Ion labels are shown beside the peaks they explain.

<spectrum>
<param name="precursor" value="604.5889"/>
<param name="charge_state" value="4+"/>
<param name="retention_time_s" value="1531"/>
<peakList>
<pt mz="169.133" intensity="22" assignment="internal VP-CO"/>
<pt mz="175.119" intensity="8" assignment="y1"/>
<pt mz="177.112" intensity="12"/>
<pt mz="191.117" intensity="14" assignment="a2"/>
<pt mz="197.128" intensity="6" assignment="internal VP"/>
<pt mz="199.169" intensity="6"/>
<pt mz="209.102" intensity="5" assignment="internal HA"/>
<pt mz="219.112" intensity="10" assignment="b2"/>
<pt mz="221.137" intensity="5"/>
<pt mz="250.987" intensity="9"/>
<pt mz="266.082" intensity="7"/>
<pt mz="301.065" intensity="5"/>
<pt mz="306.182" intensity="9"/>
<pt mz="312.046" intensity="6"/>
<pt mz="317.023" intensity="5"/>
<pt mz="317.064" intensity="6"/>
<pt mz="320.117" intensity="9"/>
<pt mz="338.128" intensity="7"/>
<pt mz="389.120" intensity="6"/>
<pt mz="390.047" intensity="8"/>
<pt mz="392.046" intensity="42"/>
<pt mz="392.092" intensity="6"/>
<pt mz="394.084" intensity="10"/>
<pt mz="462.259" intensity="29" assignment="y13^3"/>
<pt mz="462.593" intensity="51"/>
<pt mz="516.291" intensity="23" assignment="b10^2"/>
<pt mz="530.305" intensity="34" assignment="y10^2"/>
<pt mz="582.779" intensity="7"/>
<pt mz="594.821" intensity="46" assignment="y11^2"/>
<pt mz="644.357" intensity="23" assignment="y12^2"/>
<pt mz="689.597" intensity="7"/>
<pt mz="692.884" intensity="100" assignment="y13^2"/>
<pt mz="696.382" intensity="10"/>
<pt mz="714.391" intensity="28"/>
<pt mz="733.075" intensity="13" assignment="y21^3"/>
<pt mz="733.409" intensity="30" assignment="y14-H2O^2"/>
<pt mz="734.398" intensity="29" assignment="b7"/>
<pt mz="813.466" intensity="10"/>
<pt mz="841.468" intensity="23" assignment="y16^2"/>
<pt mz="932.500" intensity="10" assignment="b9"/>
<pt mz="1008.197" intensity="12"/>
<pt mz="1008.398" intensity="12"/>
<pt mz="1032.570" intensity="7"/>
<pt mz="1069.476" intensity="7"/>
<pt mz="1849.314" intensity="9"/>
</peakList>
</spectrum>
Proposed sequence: AFPPHAIPTVPVEGSGALFPVRR - 0.90
Calculated mass: 2414.3223 Da; Error: +1.7 ppm; Intensity explained: 57%; Backbone bonds with an ion: 8 of 22; Taxon: Caulobacter vibrioides; Neutral mass: 2414.326 Da; Specificity: one end was not made by the enzyme; Order not shown by the fragments: A1-F2, P3-I7, P8-T9, G14-R22

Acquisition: Sampled organism(s): Caulobacter vibrioides NA1000. Sample details: strain: NA1000; material: cells; genotype: wild type; time: exponential phase; medium: PYE; extract: SCX fraction, IMAC phosphopeptide enrichment. The protease here was trypsin. The measurements used Q Exactive as the mass spectrometer and HCD for fragmentation.